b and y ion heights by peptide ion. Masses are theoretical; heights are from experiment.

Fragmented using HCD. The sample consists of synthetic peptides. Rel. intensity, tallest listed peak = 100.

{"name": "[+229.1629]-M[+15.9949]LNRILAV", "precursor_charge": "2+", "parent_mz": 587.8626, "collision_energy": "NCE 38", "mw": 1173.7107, "peaks": [[118.09, 31, "y1"], [189.12, 100, "y2"], [302.21, 13, "y3"], [377.21, 41, "b1"], [380.72, 66, "b4²⁺"], [437.26, 17, "b5²⁺"], [490.29, 24, "b2"], [493.80, 41, "b6²⁺"], [529.32, 39, "b7²⁺"], [571.39, 11, "y5"], [604.33, 10, "b3"], [685.44, 55, "y6"], [798.52, 82, "y7"]]}

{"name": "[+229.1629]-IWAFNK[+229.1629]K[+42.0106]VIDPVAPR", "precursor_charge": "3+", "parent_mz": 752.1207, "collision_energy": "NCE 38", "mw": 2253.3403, "peaks": [[175.12, 5, "y1"], [272.17, 4, "y2"], [343.21, 2, "y3"], [343.25, 18, "b1"], [529.33, 5, "b2"], [539.33, 100, "y5"], [600.37, 5, "b3"], [609.87, 5, "b6²⁺"], [654.36, 2, "y6"], [694.93, 13, "b7²⁺"], [697.44, 2, "y10²⁺"], [744.46, 11, "b8²⁺"], [747.44, 2, "b4"], [754.46, 2, "y11²⁺"], [767.44, 2, "y7"], [801.00, 5, "b9²⁺"], [828.00, 3, "y12²⁺"], [858.52, 53, "b10²⁺"], [863.51, 2, "y13²⁺"], [866.51, 3, "y8"], [956.55, 8, "y14²⁺"], [1036.61, 2, "y9"]]}

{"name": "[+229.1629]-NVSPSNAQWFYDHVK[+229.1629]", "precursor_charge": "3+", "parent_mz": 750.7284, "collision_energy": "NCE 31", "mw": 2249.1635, "peaks": [[306.71, 43, "y3²⁺"], [344.21, 9, "b1"], [364.22, 13, "y4²⁺"], [376.28, 100, "y1"], [443.28, 18, "b2"], [445.75, 25, "y5²⁺"], [475.34, 49, "y2"], [519.28, 24, "y6²⁺"], [530.31, 49, "b3"], [676.35, 4, "y8²⁺"], [714.40, 16, "b5"], [727.43, 38, "y4"], [828.44, 28, "b6"], [860.94, 8, "y12²⁺"], [888.42, 7, "b13²⁺"], [890.49, 45, "y5"], [899.48, 22, "b7"], [904.45, 6, "y13²⁺"], [937.95, 5, "b14²⁺"], [1027.54, 61, "b8"], [1037.56, 35, "y6"], [1213.62, 7, "b9"], [1223.64, 9, "y7"]]}

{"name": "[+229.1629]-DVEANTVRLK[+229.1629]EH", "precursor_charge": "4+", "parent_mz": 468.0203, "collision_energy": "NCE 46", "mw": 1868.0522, "peaks": [[156.08, 27, "y1"], [285.12, 2, "y2"], [345.20, 100, "b1"], [378.23, 2, "y4²⁺"], [444.27, 51, "b2"], [505.82, 5, "y6²⁺"], [556.34, 9, "y7²⁺"], [573.31, 40, "b3"], [613.36, 4, "y8²⁺"], [642.38, 2, "y3"], [644.35, 6, "b4"], [648.88, 3, "y9²⁺"], [755.46, 5, "y4"], [758.39, 3, "b5"]]}

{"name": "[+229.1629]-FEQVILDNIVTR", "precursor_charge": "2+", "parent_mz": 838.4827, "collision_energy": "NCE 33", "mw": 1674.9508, "peaks": [[175.12, 21, "y1"], [276.17, 5, "y2"], [375.24, 5, "y3"], [377.24, 24, "b1"], [488.32, 4, "y4"], [506.28, 33, "b2"], [602.36, 100, "y5"], [634.34, 31, "b3"], [717.39, 11, "y6"], [733.41, 39, "b4"], [830.47, 29, "y7"], [846.49, 34, "b5"], [943.56, 23, "y8"], [959.58, 12, "b6"], [1042.63, 11, "y9"], [1074.60, 48, "b7"], [1170.68, 16, "y10"], [1188.65, 16, "b8"], [1299.73, 22, "y11"], [1301.73, 9, "b9"], [1400.80, 6, "b10"]]}

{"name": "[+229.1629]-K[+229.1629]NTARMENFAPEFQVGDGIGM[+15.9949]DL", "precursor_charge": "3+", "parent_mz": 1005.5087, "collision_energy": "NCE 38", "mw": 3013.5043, "peaks": [[132.10, 4, "y1"], [247.13, 15, "y2"], [394.16, 16, "y3"], [437.28, 2, "b4²⁺"], [451.19, 13, "y4"], [515.33, 9, "b5²⁺"], [564.27, 5, "y5"], [580.85, 1, "b6²⁺"], [587.43, 15, "b1"], [621.29, 3, "y6"], [645.37, 18, "b7²⁺"], [701.47, 4, "b2"], [702.40, 39, "b8²⁺"], [775.93, 49, "b9²⁺"], [811.45, 100, "b10²⁺"], [859.97, 10, "b11²⁺"], [873.56, 2, "b4"], [892.41, 3, "y9"], [924.50, 87, "b12²⁺"], [998.03, 39, "b13²⁺"], [1062.06, 57, "b14²⁺"], [1111.59, 7, "b15²⁺"], [1140.10, 3, "b16²⁺"], [1197.62, 21, "b17²⁺"], [1226.13, 15, "b18²⁺"], [1289.74, 3, "b7"], [1403.78, 2, "b8"], [1550.85, 3, "b9"], [1621.89, 6, "b10"]]}

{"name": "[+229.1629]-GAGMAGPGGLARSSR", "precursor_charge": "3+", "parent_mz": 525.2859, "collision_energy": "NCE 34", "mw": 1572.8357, "peaks": [[175.12, 43, "y1"], [253.15, 1, "y4²⁺"], [262.15, 7, "y2"], [287.19, 10, "b1"], [288.66, 3, "y5²⁺"], [345.21, 3, "y6²⁺"], [349.18, 19, "y3"], [358.23, 12, "b2"], [373.72, 5, "y7²⁺"], [402.23, 1, "y8²⁺"], [415.25, 65, "b3"], [450.75, 23, "y9²⁺"], [479.26, 19, "y10²⁺"], [505.28, 2, "y4"], [514.78, 13, "y11²⁺"], [546.29, 100, "b4"], [576.32, 4, "y5"], [580.30, 6, "y12²⁺"], [608.81, 14, "y13²⁺"], [613.34, 6, "b12²⁺"], [617.33, 51, "b5"], [644.33, 11, "y14²⁺"], [656.85, 2, "b13²⁺"], [674.35, 94, "b6"], [689.41, 2, "y6"], [700.37, 18, "b14²⁺"], [746.43, 3, "y7"], [803.45, 6, "y8"], [828.42, 5, "b8"], [885.45, 15, "b9"], [900.50, 7, "y9"], [957.52, 8, "y10"], [998.53, 3, "b10"], [1028.56, 7, "y11"], [1069.57, 1, "b11"], [1216.62, 2, "y13"]]}

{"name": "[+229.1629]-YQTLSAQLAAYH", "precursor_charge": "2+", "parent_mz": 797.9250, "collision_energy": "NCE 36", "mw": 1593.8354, "peaks": [[156.08, 100, "y1"], [319.14, 28, "y2"], [390.18, 10, "y3"], [393.23, 8, "b1"], [461.21, 5, "y4"], [521.29, 11, "b2"], [574.30, 2, "y5"], [622.34, 15, "b3"], [735.42, 22, "b4"], [822.46, 19, "b5"], [893.49, 14, "b6"], [1021.55, 31, "b7"], [1134.64, 11, "b8"], [1205.67, 12, "b9"], [1276.71, 6, "b10"], [1439.77, 1, "b11"]]}

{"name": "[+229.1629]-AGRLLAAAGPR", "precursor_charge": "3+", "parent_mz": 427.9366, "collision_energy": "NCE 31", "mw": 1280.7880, "peaks": [[175.12, 33, "y1"], [257.67, 50, "b3²⁺"], [329.19, 17, "y3"], [358.23, 17, "b2"], [400.23, 25, "y4"], [441.79, 33, "b7²⁺"], [471.27, 42, "y5"], [477.31, 33, "b8²⁺"], [505.82, 100, "b9²⁺"], [542.30, 67, "y6"], [554.35, 17, "b10²⁺"], [655.39, 17, "y7"], [768.47, 25, "y8"]]}

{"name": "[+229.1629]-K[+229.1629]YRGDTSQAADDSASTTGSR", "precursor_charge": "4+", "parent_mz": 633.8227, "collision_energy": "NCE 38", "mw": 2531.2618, "peaks": [[175.12, 12, "y1"], [262.15, 2, "y2"], [319.17, 17, "y3"], [360.22, 15, "b5³⁺"], [420.22, 33, "y4"], [422.91, 6, "b7³⁺"], [453.80, 2, "b3²⁺"], [465.60, 61, "b8³⁺"], [489.28, 56, "b9³⁺"], [512.96, 16, "b10³⁺"], [521.27, 40, "y5"], [539.82, 28, "b5²⁺"], [551.30, 44, "b11³⁺"], [589.64, 42, "b12³⁺"], [608.30, 100, "y6"], [618.65, 12, "b13³⁺"], [633.86, 22, "b7²⁺"], [679.34, 43, "y7"], [697.89, 81, "b8²⁺"], [733.41, 53, "b9²⁺"], [766.37, 37, "y8"], [768.93, 22, "b10²⁺"], [826.44, 25, "b11²⁺"], [881.40, 23, "y9"], [883.96, 34, "b12²⁺"], [927.47, 10, "b13²⁺"], [962.99, 3, "b14²⁺"], [996.42, 25, "y10"], [1067.46, 8, "y11"], [1138.50, 3, "y12"]]}